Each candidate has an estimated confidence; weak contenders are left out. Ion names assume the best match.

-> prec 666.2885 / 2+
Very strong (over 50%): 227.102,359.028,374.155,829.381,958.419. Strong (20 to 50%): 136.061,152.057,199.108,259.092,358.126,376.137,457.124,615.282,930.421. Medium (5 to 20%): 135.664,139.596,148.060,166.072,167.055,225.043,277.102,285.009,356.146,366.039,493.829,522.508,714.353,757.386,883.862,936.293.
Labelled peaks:
148.060: y1
277.102: y2
374.155: y3
615.282: b7
714.353: b8
829.381: b9
958.419: b10
259.092: y2-H2O
356.146: y3-H2O
930.421: a10
199.108: int EP-CO
227.102: int EP
Rank 1: GGRATGDVDEPEE
How sure: confident
Modified residues: none
Calculated monoisotopic mass: 1330.5637 Da
Explained intensity: 60%
Bonds covered: 6 of 12
Residues the ladder does not order: G1-D7

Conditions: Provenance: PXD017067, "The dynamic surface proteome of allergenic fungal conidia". enzyme=trypsin. Acquired on Q Exactive.